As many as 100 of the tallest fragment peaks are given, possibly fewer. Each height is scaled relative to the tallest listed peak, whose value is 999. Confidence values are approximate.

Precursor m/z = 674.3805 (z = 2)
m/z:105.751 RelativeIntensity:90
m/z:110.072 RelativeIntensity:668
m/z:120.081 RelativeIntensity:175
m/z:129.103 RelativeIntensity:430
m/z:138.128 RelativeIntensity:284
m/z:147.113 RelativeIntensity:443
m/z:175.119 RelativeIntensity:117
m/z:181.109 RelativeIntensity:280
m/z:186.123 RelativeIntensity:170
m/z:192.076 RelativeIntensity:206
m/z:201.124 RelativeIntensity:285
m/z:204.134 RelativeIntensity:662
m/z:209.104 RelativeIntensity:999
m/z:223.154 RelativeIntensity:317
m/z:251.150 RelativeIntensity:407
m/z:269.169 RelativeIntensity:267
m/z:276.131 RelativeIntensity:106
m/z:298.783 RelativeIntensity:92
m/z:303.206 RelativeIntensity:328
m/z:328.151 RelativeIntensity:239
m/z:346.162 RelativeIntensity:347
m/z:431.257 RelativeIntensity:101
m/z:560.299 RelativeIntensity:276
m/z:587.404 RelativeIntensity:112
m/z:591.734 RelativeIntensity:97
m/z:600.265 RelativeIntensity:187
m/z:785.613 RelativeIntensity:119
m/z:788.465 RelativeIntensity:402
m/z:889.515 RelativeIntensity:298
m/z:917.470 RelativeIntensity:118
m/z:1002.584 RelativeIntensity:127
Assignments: 147.113 [y1], 204.134 [y2], 303.206 [y3], 431.257 [y4], 788.465 [y7], 889.515 [y8], 1002.584 [y9], 209.104 [b2], 346.162 [b3], 560.299 [b5], 129.103 [y1-H2O], 186.123 [y2-H2O], 328.151 [b3-H2O], 181.109 [a2], 223.154 [int(HL-CO)], 251.150 [int(HL)], 110.072 [imm(H)], 120.081 [imm(F)]
Leading candidate: AHHLTPIFQVGK
Estimated probability: 99%
Formula: C63H98N18O15
Precursor mass error: +0.4 ppm
Backbone bonds with an ion: 8 of 11
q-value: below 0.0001
Measured neutral mass: 1346.746 Da
Residues whose order the peaks leave open: A1-H2, P6-F8

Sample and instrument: The sample was obtained from Bacillus subtilis subsp. subtilis str. 168. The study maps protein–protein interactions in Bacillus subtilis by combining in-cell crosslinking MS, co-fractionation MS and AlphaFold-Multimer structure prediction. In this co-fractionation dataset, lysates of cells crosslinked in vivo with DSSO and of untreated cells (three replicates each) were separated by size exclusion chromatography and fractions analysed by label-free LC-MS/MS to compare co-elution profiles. Conditions of this sample: strain: 168. The protease here was trypsin. Which instrument? Q Exactive.